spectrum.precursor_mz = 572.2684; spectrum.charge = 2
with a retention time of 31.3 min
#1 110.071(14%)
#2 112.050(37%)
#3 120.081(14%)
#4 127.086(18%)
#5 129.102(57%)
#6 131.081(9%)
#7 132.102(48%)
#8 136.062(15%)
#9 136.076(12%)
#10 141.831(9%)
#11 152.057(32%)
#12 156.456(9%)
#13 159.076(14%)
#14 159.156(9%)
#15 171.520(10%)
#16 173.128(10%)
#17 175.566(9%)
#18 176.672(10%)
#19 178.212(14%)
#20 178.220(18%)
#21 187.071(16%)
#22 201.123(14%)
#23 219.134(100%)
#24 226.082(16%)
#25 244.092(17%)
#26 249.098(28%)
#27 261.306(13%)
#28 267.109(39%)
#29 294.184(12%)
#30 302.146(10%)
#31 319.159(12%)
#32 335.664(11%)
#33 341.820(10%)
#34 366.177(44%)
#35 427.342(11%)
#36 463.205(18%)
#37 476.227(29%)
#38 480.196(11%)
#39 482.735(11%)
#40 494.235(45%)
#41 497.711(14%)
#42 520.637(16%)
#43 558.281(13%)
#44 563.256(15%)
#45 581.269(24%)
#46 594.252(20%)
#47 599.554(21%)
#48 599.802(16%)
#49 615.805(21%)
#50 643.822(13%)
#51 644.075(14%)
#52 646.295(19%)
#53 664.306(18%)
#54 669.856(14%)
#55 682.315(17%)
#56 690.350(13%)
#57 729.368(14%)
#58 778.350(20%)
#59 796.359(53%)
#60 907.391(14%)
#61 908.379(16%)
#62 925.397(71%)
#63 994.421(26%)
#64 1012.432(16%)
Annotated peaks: 110.071 [Imm-H]; 132.102 [y1]; 201.123 [y2-18]; 219.134 [y2]; 226.082 [NE-18 internal]; 244.092 [NE internal]; 249.098 [b2-18]; 267.109 [b2]; 366.177 [b3]; 463.205 [b8^2+]; 476.227 [b4-18]; 494.235 [b4]; 497.711 [b9-18^2+]; 581.269 [b5]; 664.306 [b6-18]; 682.315 [b6]; 778.350 [y7]; 796.359 [b7]; 907.391 [b8-18]; 908.379 [b8-17]; 925.397 [b8]; 994.421 [b9-18]; 1012.432 [b9]
Call: EHVQSTNESL
Est. probability: 99%
From protein: E3 ubiquitin-protein ligase RNF128 (RNF128, Q8TEB7)
Precursor neutral mass: 1142.522 Da
Order taken from the database: E1-H2

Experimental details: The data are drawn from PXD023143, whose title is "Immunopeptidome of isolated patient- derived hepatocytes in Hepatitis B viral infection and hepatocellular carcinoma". This sample is of Homo sapiens origin. Conditions of this sample: extract: HLA-I bound peptides (immunoprecipitation). No protease digestion was performed before the peptides were measured. The instrument in this experiment was Orbitrap Fusion Lumos; ions were fragmented by HCD.